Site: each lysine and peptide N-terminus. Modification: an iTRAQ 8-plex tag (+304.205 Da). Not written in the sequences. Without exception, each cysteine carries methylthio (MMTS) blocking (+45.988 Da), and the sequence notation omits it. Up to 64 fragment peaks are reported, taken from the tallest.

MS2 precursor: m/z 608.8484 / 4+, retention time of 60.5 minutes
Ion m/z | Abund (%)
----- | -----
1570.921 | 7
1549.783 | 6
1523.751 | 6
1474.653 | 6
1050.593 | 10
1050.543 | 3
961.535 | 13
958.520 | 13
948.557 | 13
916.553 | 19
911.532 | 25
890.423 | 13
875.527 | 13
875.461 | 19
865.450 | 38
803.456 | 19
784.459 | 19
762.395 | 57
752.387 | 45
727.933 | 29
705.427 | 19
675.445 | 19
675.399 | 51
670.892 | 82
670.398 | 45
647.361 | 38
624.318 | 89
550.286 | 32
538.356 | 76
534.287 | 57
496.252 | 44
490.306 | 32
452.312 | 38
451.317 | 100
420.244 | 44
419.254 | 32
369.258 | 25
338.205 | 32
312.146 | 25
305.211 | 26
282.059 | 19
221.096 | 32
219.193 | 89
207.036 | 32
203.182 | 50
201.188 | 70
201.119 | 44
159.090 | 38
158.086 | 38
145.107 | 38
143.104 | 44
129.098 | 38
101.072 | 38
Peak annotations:
ion	m/z
Imm-Q	101.072
Imm-W	159.090
whole tag	305.211
y3++	338.205
b1+	420.244
y1+	451.317
b2+	534.287
y2+	538.356
b3+	647.361
y3+	675.399
b4+	762.395
y4+	803.456
b5+	875.461
y5+	916.553
b6-H2O+	958.520
Leading candidate: DNIDITLQWLIQHSK (99%)
Formula: C96[13C]14H178N28[15N]2O31
Calculated monoisotopic mass: 2431.3685 Da
Mass error: -1.6 ppm
Matched intensity: 34%
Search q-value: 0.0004
Precursor neutral mass: 2431.364 Da

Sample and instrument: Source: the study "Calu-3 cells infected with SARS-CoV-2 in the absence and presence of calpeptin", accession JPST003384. The specimen is from Homo sapiens. Conditions of this sample: strain: Calu-3; material: cells. Digested with trypsin. Note that the instrument was TripleTOF 5600.